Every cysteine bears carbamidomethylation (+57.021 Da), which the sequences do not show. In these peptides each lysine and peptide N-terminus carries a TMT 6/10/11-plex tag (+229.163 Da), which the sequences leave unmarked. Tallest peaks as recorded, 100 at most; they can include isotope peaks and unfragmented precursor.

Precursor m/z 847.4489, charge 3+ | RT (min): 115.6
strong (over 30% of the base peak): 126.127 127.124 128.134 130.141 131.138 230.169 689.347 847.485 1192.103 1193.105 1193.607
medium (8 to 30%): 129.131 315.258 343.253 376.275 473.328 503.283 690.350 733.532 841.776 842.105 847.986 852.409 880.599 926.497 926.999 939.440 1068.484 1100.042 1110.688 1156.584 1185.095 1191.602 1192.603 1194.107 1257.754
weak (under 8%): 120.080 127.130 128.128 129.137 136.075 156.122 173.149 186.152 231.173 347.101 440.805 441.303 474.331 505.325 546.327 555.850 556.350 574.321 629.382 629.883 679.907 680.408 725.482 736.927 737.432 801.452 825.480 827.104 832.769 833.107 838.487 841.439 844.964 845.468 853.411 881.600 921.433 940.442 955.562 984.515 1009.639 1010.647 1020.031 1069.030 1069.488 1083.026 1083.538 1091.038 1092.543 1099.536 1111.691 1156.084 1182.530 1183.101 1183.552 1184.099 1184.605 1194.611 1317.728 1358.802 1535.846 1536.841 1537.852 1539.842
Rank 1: LCADYSENTFTEFKK, probability 99%
PTMs: only the fixed ones; Calculated mass: 2539.3237 Da; Mass error: +0.5 ppm; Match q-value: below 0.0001; Protein: Vitamin D-binding protein (GC, A0ABI7XRM3); Taxon: Felis catus
Fragment annotation: 120.080 = imm. F; 126.127 = reporter; 127.124 = reporter; 127.130 = reporter; 128.128 = reporter; 128.134 = reporter; 129.131 = reporter; 129.137 = reporter; 130.141 = reporter; 131.138 = reporter; 136.075 = imm. Y; 230.169 = intact tag; 231.173 = intact tag 13C; 315.258 = a1; 343.253 = b1; 347.101 = int. CAD; 376.275 = y1; 440.805 = y3²⁺; 441.303 = y3²⁺ 13C; 503.283 = b2; 505.325 = y4²⁺; 546.327 = a3; 555.850 = y5²⁺; 556.350 = y5²⁺ 13C; 574.321 = b3; 629.382 = y6²⁺; 629.883 = y6²⁺ 13C; 679.907 = y7²⁺; 680.408 = y7²⁺ 13C; 689.347 = b4; 690.350 = b4 13C; 733.532 = y2; 736.927 = y8²⁺; 737.432 = y8²⁺ 13C; 801.452 = y9²⁺; 841.439 = p-H2O³⁺; 841.776 = p-NH3³⁺; 842.105 = p-NH3³⁺ 13C; 844.964 = y10²⁺; 845.468 = y10²⁺ 13C; 852.409 = b5; 853.411 = b5 13C; 880.599 = y3; 881.600 = y3 13C; 921.433 = b6-H2O; 926.497 = y11²⁺; 926.999 = y11²⁺ 13C; 939.440 = b6; 940.442 = b6 13C; 1009.639 = y4; 1010.647 = y4 13C; 1068.484 = b7; 1069.488 = b7 13C; 1083.026 = b14²⁺; 1091.038 = y14-NH3²⁺; 1099.536 = y14²⁺; 1110.688 = y5; 1111.691 = y5 13C; 1182.530 = b8; 1257.754 = y6; 1358.802 = y7

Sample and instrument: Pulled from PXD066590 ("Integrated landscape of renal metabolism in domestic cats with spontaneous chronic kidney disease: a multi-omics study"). The sample is from Felis catus. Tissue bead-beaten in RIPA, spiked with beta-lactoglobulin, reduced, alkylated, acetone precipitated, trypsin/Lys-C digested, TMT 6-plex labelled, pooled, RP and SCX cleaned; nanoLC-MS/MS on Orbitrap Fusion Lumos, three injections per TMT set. Sample details: material: kidney cortex. The digestion used trypsin. Instrument of acquisition: Orbitrap Fusion Lumos.